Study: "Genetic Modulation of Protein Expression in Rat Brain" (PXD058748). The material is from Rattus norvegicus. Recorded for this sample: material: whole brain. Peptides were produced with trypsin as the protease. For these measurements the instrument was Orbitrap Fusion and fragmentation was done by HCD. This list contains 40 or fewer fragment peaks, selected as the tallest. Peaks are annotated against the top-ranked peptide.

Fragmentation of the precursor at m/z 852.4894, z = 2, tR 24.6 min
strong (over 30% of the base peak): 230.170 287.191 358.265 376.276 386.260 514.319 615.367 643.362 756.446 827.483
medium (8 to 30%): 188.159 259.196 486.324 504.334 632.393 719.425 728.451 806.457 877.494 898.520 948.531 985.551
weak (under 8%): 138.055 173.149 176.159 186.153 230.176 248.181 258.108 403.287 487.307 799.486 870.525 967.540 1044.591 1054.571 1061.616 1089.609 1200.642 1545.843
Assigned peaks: y1 +K[+229.1629] at 376.28, y2 +Q at 504.33, y3 +Q at 632.39, y4 +S at 719.43, y5 +S at 806.46, y6 +A at 877.49, y7 +A at 948.53, y8 +L at 1061.62, b1 +[+229.1629]-G at 287.19, b2 +V at 386.26, b3 +Q at 514.32, b4 +E at 643.36, b5 +L at 756.45, b6 +A at 827.48, b7 +A at 898.52, b8 +S at 985.55, b10 +SQ at 1200.64, y2-NH3 at 487.31, y3-NH3 at 615.37, y8-NH3 at 1044.59, b8-H2O at 967.54, b9-H2O at 1054.57, a1 at 259.20, a2 at 358.27, a3 at 486.32, a5 at 728.45, a6 at 799.49, a7 at 870.53, int(QE) at 258.11, intact tag at 230.17
Possible peptides:
1. [+229.1629]-GVQELAASSQQK[+229.1629] (confident, 99%)
Modifications: a TMT 6/10/11-plex tag on the N-terminus and a TMT 6/10/11-plex tag on K12 | Chemical formula: C67[13C]8H128N18[15N]2O24 | Calculated mass: 1702.9619 Da | Intensity explained: 93% | From protein: Calcium-binding and coiled-coil domain-containing protein 1 (Calcoco1, Q66HR5) | Position in protein: 347-358